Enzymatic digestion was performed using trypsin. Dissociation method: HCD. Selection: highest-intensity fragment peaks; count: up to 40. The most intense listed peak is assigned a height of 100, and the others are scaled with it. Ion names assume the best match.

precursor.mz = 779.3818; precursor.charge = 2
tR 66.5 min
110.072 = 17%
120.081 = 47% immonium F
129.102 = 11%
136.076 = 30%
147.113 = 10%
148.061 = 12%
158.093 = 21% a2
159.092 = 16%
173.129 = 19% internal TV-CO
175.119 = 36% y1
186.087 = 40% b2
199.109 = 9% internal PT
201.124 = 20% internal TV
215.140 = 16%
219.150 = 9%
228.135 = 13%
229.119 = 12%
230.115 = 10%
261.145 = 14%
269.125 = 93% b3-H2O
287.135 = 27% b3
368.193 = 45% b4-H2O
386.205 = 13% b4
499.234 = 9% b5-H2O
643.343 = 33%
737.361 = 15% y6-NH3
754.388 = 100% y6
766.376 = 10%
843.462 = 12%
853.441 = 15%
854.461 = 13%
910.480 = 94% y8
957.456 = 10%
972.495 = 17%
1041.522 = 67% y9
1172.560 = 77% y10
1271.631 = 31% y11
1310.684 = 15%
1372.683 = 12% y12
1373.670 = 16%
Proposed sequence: NATVMMGVPTFFSR
Confidence: firm
Lower-ranked matches: n/a
PTMs: none
Chemical formula: C69H108N18O19S2
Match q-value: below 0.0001